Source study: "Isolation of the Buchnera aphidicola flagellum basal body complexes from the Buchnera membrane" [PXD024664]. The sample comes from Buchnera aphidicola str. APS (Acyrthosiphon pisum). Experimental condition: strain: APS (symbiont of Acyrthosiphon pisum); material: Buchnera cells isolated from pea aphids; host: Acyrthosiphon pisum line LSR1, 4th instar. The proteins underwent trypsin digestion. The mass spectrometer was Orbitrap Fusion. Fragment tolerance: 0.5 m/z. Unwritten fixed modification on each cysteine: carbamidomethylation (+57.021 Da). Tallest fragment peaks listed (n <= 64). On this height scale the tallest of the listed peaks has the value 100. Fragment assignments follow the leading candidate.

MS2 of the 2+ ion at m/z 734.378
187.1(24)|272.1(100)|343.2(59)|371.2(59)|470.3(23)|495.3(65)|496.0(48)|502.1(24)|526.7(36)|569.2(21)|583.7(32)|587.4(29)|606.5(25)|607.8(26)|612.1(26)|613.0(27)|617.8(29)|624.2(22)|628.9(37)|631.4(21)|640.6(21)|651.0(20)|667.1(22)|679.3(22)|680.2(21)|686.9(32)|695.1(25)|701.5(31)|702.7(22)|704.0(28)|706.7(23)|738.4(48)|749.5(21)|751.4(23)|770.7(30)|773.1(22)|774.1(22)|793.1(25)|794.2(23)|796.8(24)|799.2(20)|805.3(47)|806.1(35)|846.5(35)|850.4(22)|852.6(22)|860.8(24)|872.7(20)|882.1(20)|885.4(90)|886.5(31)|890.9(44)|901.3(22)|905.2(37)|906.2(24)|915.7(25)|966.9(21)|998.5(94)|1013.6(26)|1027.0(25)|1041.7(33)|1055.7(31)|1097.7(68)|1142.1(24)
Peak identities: y5 = 495.3, y7 +NE = 738.4, y8 +F = 885.4, y9 +I = 998.5, y10 +V = 1097.7, b3 +VGD = 272.1, b4 +V = 371.2, b5 +V = 470.3, b10-NH3 = 1013.6, a4 = 343.2, y8 isotope = 886.5
Assignment: VGDVVIFNEGYGAK (confident, 99%)
Matched intensity: 32%; Bonds covered: 6 of 13; Protein match: Co-chaperonin GroES (groES, P25749); Residues: 61-74; Residues whose order the peaks leave open: V1-D3, N8-E9, G10-K14